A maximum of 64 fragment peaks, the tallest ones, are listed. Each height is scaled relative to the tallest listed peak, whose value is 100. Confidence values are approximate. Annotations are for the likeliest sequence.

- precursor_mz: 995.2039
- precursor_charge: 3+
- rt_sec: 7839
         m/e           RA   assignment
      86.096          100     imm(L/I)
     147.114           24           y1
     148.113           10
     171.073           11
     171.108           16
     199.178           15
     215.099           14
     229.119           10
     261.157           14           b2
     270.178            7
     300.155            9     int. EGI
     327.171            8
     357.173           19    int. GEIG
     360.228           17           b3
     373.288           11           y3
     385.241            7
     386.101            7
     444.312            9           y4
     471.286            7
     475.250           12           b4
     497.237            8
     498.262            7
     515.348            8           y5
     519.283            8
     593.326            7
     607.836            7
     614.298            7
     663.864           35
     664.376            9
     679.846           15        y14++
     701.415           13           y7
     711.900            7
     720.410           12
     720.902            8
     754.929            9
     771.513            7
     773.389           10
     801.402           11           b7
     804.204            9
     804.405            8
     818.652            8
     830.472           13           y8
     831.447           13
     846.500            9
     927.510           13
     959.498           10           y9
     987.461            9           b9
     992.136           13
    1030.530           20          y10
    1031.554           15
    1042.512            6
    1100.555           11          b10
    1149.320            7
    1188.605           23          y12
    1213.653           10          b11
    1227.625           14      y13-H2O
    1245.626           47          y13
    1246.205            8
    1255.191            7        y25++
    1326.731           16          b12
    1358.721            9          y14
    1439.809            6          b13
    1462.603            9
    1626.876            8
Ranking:
1. FLVDPQTEGIILIGEIGGTAEEDAAALIK - 0.99
Modified residues: none; Precursor error: +3.3 ppm; Precursor neutral mass: 2982.590 Da

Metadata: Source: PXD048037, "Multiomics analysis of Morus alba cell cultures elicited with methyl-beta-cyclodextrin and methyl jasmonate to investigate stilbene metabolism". Sample origin: Morus alba. Sample conditions: material: suspension culture cells; extract: total protein, phenol extraction, tryptic digest; time: 72 h. Proteins were proteolysed with trypsin. Mass spectrometer 6550 iFunnel Q-TOF LC/MS, fragmentation CID.